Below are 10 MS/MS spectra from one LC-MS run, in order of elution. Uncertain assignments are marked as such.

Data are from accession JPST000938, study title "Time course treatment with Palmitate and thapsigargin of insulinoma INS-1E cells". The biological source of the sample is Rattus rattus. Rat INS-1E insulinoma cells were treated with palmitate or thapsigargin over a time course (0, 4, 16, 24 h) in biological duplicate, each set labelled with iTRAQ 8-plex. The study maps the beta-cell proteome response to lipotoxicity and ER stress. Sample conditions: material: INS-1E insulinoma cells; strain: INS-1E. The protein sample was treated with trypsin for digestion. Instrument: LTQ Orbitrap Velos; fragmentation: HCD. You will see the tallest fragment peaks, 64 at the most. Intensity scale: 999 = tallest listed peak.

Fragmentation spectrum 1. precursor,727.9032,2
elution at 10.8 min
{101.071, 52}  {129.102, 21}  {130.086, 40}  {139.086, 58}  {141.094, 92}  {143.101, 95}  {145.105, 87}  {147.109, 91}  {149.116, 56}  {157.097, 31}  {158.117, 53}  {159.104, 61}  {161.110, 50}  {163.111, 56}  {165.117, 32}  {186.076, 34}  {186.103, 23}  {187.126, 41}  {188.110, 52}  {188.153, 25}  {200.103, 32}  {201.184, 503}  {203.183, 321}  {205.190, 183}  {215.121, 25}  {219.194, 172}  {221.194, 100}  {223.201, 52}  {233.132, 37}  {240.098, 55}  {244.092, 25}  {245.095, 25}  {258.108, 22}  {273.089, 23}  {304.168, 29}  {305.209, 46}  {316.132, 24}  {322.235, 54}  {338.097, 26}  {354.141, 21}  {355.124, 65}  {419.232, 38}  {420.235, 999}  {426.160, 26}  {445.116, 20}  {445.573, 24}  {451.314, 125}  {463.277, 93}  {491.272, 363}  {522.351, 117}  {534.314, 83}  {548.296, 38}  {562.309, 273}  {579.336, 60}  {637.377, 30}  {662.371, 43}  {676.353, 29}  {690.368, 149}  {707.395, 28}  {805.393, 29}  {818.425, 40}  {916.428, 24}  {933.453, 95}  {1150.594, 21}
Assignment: (itraq8)-DAAQQDAK(itraq8) - near certain
Explained peaks:
420.235 b1
491.272 b2
562.309 b3
690.368 b4
451.314 y1
522.351 y2
933.453 b6
463.277 a2
534.314 a3
101.071 imm(Q)
305.209 whole tag
662.371 a4
818.425 b5
200.103 internal AQ
637.377 y3
244.092 internal QD
916.428 b6-NH3

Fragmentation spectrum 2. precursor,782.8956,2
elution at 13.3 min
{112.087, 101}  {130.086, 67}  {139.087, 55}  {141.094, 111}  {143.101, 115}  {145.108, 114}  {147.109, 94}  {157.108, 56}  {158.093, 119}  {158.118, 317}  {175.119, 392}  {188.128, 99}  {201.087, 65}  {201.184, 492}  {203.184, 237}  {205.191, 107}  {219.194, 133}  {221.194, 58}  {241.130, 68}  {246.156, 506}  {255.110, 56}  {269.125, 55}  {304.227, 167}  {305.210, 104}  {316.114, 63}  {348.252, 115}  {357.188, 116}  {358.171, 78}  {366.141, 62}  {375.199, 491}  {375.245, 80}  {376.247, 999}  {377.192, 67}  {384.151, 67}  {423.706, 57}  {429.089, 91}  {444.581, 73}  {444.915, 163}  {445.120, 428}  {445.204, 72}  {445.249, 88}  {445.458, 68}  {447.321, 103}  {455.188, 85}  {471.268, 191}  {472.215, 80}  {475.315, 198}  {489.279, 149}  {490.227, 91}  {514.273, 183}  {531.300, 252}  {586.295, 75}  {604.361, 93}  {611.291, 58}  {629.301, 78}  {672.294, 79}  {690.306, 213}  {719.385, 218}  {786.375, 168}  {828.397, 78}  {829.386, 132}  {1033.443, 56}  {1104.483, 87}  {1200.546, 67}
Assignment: (itraq8)-AVEDAEDREAR - near certain
Explained peaks:
376.247 b1
246.156 y2
375.199 y3
175.119 y1
531.300 y4
719.385 b4
475.315 b2
514.273 y4-NH3
829.386 y7-NH3
158.093 y1-NH3
357.188 y3-H2O
348.252 a1
305.210 whole tag
447.321 a2
112.087 imm(R-NH3)
604.361 b3
472.215 y8-H2O++
358.171 y3-NH3
629.301 y5-NH3
828.397 y7-H2O
201.087 internal AE
316.114 internal EDA
423.706 y7++
157.108 y1-H2O

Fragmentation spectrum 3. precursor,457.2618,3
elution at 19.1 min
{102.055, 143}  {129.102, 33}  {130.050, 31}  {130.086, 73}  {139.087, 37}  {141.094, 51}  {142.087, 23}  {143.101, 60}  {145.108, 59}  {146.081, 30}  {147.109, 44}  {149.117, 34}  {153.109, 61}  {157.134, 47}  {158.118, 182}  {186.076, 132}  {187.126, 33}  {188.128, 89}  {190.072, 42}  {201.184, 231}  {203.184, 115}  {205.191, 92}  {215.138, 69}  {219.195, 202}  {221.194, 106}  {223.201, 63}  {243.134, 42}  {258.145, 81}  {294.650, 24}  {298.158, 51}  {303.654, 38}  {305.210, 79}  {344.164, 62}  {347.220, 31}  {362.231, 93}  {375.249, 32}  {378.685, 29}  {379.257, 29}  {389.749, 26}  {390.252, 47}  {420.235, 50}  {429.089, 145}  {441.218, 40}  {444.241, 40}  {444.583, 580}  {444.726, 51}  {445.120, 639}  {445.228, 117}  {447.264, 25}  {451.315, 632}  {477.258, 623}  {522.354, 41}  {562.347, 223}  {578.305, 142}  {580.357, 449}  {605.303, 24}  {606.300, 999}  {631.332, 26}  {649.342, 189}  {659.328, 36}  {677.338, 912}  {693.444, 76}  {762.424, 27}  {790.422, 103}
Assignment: (itraq8)-GDEALEK(itraq8) - toss-up / (itraq8)-GDEAIEK(itraq8) - toss-up
Explained peaks, taking the likeliest candidate:
606.300 b3
677.338 b4
451.315 y1
477.258 b2
580.357 y2
562.347 y2-H2O
649.342 a4
102.055 imm(E)
578.305 a3
790.422 b5
362.231 b1
305.210 whole tag
693.444 y3
215.138 internal LE-CO
243.134 internal LE
659.328 b4-H2O
347.220 y3++
762.424 a5
447.264 y5++

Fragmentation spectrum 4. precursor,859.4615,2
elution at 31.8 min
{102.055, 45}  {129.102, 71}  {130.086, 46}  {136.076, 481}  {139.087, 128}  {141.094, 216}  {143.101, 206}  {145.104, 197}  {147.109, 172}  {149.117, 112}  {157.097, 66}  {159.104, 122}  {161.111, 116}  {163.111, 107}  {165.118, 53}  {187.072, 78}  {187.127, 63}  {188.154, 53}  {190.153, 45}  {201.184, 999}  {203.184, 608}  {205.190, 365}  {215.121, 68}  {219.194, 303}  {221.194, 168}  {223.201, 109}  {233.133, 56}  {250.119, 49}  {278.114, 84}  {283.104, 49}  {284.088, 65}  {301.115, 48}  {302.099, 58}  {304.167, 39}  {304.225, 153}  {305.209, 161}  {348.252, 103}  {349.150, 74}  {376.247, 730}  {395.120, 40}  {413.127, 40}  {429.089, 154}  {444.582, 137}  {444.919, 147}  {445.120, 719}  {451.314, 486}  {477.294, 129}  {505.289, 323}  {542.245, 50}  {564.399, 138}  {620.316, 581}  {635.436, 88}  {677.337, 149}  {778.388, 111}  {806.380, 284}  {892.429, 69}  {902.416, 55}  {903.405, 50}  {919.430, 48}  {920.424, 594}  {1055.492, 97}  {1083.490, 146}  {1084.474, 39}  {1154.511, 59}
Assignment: (itraq8)-AEDGENYAIK(itraq8) - near certain
Explained peaks:
376.247 b1
920.424 b6
620.316 b3
451.314 y1
136.076 imm(Y)
505.289 b2
806.380 b5
305.209 whole tag
677.337 b4
1083.490 b7
564.399 y2
477.294 a2
778.388 a5
348.252 a1
1055.492 a7
635.436 y3
349.150 internal NYA
892.429 a6
284.088 internal EDG-H2O
1154.511 b8
302.099 internal EDG
902.416 b6-H2O
903.405 b6-H2O isotope
283.104 internal GEN-H2O
301.115 internal GEN
102.055 imm(E)

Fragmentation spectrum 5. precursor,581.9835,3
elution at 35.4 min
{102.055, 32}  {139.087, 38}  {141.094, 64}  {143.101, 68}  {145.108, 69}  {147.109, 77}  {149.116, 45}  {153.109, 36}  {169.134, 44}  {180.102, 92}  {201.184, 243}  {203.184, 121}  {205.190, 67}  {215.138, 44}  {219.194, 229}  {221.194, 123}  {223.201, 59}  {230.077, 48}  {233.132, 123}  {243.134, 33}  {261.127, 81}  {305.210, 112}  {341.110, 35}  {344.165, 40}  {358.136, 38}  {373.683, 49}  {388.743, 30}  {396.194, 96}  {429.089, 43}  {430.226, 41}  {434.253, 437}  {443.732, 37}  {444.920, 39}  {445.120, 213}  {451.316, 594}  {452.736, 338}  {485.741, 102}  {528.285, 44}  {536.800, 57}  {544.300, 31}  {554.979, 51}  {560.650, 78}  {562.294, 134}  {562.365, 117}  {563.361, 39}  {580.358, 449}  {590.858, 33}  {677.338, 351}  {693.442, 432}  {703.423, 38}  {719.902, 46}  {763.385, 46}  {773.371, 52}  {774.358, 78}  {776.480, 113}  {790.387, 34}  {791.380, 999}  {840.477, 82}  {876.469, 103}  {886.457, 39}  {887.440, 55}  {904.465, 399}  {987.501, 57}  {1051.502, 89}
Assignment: (itraq8)-EQDNLM(ox)LEK(itraq8) - near certain
Explained peaks:
791.380 b4
451.316 y1
580.358 y2
434.253 b1
693.442 y3
904.465 b5
677.338 b3
233.132 internal LM(ox)-CO
776.480 y4-CH4SO
305.210 whole tag
876.469 a5
1051.502 b6
840.477 y4
261.127 internal LM(ox)
560.650 precursor-CH4SO+++
774.358 b4-NH3
987.501 b6-CH4SO
887.440 b5-NH3
773.371 b4-H2O
230.077 internal DN
763.385 a4
215.138 internal LE-CO
886.457 b5-H2O
358.136 internal QDN
243.134 internal LE
102.055 imm(E)
544.300 b2-H2O

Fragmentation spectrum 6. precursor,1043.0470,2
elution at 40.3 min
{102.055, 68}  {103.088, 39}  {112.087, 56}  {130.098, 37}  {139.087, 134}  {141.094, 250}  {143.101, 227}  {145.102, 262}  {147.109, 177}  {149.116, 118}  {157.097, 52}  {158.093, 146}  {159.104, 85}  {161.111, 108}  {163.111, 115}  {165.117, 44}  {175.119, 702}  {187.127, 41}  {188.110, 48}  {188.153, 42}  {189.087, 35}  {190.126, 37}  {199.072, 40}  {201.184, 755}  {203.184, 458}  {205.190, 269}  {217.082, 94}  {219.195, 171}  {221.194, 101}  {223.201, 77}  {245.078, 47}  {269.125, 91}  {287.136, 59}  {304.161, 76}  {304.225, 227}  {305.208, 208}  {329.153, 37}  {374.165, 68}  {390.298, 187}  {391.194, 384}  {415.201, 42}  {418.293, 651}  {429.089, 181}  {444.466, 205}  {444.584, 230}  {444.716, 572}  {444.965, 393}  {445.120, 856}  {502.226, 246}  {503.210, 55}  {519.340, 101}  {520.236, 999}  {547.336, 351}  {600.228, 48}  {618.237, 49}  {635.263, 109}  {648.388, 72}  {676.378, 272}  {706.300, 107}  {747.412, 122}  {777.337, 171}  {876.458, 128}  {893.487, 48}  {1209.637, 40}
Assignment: (itraq8)-LEEAEK(itraq8)AADESER - near certain
Explained peaks:
520.236 y4
175.119 y1
418.293 b1
391.194 y3
547.336 b2
676.378 b3
502.226 y4-H2O
305.208 whole tag
390.298 a1
777.337 y7
158.093 y1-NH3
876.458 b5
747.412 b4
635.263 y5
706.300 y6
519.340 a2
217.082 internal ES
304.161 y2
648.388 a3
374.165 y3-NH3
102.055 imm(E)
287.136 y2-NH3
112.087 imm(R-NH3)
503.210 y4-NH3
618.237 y5-NH3
245.078 internal DE
1209.637 y8
199.072 internal ES-H2O
189.087 internal ES-CO

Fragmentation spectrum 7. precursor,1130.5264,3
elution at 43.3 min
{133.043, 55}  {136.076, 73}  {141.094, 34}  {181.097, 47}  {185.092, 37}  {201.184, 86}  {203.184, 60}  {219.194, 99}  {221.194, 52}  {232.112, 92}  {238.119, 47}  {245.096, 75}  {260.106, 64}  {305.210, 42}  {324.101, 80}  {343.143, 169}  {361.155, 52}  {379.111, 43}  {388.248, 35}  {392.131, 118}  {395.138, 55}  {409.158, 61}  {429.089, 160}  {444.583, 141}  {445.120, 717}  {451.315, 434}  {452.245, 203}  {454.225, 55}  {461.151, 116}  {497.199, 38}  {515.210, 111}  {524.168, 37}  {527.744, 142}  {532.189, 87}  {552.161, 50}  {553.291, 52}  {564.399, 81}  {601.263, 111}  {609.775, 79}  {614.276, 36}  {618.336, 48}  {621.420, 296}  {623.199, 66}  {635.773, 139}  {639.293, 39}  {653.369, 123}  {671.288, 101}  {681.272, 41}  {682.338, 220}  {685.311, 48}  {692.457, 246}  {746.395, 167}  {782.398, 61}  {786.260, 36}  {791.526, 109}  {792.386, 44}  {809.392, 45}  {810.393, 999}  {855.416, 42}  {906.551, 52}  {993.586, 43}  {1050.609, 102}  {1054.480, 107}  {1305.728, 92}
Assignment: (itraq8)-M(ox)TEQLMM(ox)C(cam)AYC(cam)VTEPSAGSDVAGIK(itraq8) - likely / (itraq8)-M(ox)TEQLM(ox)MC(cam)AYC(cam)VTEPSAGSDVAGIK(itraq8) - long shot
Explained peaks, taking the likeliest candidate:
810.393 b4
451.315 y1
621.420 y3
692.457 y4
682.338 b3
452.245 b1
343.143 internal C(cam)VT-H2O
746.395 b4-CH4SO
653.369 y11++
515.210 internal PSAGSD
791.526 y5
1050.609 y8
1305.728 y11
232.112 internal C(cam)V-CO
564.399 y2
324.101 internal YC(cam)
136.076 imm(Y)
260.106 internal C(cam)V
782.398 a4
395.138 internal C(cam)AY
133.043 imm(C(cam))
906.551 y6
361.155 internal C(cam)VT
553.291 b2
618.336 b3-CH4SO
792.386 b4-H2O
379.111 internal M(ox)C(cam)A
993.586 y7
305.210 whole tag
185.092 internal PS

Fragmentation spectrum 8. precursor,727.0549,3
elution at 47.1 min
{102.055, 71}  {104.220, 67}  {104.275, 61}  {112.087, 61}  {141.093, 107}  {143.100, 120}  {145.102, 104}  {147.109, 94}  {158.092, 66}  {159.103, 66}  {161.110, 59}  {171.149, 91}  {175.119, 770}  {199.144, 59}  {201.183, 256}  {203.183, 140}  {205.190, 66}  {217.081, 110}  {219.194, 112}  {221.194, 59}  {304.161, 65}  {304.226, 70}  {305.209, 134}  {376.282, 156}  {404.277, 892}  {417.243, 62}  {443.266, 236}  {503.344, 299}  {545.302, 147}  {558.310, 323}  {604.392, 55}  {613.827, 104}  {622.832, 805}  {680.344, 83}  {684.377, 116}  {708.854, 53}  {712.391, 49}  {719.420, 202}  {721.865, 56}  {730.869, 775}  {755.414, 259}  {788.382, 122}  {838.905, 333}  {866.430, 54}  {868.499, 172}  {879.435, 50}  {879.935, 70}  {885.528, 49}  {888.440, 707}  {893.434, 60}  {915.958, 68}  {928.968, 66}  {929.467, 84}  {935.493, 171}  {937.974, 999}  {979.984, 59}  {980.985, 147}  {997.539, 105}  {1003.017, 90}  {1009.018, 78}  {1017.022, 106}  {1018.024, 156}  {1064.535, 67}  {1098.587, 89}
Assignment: (itraq8)-VVTDTDETELARQLER - near certain
Explained peaks:
404.277 b1
622.832 y10++
730.869 y12++
175.119 y1
888.440 y15++
838.905 y14++
558.310 y9++
503.344 b2
755.414 y6-NH3
443.266 y7++
719.420 b4
868.499 y7-NH3
935.493 b6
376.282 a1
545.302 y4
305.209 whole tag
788.382 y13++
684.377 y5-NH3
217.081 internal TD
997.539 y8-NH3
613.827 y10-H2O++
1003.017 b15++
1098.587 y9-NH3
680.344 y11++
102.055 imm(E)
879.935 y15-NH3++
1064.535 b7
158.092 y1-NH3
304.161 y2
417.243 y3
112.087 imm(R-NH3)
721.865 y12-H2O++
604.392 b3
879.435 y15-H2O++
885.528 y7

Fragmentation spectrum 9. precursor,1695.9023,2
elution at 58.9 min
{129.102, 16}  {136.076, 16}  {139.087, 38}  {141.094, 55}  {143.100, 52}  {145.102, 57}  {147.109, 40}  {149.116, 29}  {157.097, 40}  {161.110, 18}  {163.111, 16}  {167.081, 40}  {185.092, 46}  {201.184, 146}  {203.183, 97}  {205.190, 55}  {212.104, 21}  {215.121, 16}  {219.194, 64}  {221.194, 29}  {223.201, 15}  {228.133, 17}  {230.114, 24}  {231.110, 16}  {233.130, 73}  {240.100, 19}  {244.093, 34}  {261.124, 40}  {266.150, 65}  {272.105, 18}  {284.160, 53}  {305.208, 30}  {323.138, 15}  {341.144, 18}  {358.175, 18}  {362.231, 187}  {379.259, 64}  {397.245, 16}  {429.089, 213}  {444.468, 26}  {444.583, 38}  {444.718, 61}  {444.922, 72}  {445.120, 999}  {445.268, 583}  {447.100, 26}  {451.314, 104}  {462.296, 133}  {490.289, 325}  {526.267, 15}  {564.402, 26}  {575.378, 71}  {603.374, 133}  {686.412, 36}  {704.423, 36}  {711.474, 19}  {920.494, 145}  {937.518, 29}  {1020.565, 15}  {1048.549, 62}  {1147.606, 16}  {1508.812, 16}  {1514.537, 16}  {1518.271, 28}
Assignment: (itraq8)-GQLTTDQVFPYPSVLNEEQTQFLK(itraq8) - very likely
Explained peaks:
490.289 b2
362.231 b1
920.494 b6
603.374 b3
462.296 a2
451.314 y1
575.378 a3
266.150 internal PSV-H2O
1048.549 b7
284.160 internal PSV
686.412 b4-H2O
704.423 b4
305.208 whole tag
564.402 y2
711.474 y3
358.175 internal PYP
1147.606 b8
136.076 imm(Y)
397.245 internal PSVL
1020.565 a7

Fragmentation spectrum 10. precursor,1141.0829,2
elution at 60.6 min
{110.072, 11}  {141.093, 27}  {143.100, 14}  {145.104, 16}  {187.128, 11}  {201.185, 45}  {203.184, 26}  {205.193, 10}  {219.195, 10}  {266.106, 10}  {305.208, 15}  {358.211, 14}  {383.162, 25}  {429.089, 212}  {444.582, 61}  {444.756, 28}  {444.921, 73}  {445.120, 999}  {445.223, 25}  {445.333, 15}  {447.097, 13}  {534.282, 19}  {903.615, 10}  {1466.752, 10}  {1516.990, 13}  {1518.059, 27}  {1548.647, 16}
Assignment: (ac)-M(ox)AALVVPETSEPGSRVGPGRGR - toss-up
Explained peaks:
445.223 b4